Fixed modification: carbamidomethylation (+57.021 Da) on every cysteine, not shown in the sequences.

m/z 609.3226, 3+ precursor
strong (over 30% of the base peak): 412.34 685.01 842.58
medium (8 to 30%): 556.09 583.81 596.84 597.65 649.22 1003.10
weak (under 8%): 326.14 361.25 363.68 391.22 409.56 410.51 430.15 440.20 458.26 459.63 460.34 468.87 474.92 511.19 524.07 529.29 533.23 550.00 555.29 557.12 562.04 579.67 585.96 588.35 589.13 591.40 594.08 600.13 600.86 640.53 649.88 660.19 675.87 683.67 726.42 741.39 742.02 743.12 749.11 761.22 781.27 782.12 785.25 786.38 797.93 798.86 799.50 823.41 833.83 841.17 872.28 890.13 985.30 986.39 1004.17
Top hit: AASDIAMTELPPTHPIR[+6.0201]
P(correct): 0.99
Precursor mass error: -2.2 ppm
Explained intensity: 63%
Cleavages seen: 9 of 16
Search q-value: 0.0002
Source protein: 14-3-3 protein epsilon (Ywhae, P62259)
Organism: Mus musculus
Explained peaks: y(6) 726.42 | y(7)^2+ 412.34 | y(8)^2+ 468.87 | y(10)^2+ 583.81 | y(11)^2+ 649.22 | y(12)^2+ 685.01 | y(13)^2+ 741.39 | y(14)^2+ 798.86 | y(15)^2+ 842.58 | b(5) 458.26 | b(6) 529.29 | b(7) 660.19 | y(15)-18^3+ 556.09 | b(5)-18 440.20

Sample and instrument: Sample organism: Mus musculus. Sample conditions: strain: TtT/GF; material: cultured cells; silac mix: vehicle (light) and TGFβ (heavy); fraction: fraction 8. Enzymatic digestion was performed using trypsin. What were the spectra measured on? LTQ Orbitrap. The fragment scans are low resolution (about ±0.5 m/z).